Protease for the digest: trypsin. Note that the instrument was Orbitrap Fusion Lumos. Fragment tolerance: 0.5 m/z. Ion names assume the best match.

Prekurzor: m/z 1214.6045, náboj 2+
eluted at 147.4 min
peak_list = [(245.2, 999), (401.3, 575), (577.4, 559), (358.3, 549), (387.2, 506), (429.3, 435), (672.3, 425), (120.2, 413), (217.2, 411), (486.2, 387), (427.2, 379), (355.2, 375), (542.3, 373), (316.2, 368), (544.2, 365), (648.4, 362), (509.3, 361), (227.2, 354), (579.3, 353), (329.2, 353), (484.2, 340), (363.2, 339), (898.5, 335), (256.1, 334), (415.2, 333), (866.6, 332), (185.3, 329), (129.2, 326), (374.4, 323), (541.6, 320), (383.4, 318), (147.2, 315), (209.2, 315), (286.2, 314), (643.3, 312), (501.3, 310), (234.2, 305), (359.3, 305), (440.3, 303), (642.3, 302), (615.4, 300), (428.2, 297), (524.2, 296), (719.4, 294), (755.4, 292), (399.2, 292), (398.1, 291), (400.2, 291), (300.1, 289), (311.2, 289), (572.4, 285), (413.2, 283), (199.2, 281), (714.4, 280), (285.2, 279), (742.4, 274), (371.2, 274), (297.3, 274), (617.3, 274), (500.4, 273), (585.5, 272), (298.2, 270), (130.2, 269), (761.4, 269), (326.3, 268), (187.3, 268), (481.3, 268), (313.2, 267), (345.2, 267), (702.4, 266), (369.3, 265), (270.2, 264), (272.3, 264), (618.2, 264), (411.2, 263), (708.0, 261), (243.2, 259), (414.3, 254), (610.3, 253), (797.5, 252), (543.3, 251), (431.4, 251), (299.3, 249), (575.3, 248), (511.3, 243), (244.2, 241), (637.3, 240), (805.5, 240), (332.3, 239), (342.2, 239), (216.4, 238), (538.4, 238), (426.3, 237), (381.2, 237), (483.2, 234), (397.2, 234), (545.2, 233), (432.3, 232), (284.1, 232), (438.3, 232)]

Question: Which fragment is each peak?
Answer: 120.2 (immonium F); 129.2 (y1-H2O+); 147.2 (y1+); 217.2 (a2+); 234.2 (y2+); 245.2 (b2+); 345.2 (y3-H2O+); 358.3 (b3+); 363.2 (y3+); 411.2 (b4-H2O+); 429.3 (b4+); 500.4 (b5+); 577.4 (y5+); 615.4 (b6+); 648.4 (y6+); 672.3 (b7+); 702.4 (y7-NH3+); 714.4 (y13++); 719.4 (y7+); 755.4 (b8-H2O+); 866.6 (y8+)

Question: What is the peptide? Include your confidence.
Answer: MIIAADGTIDDDIAFFAATIESK, 99%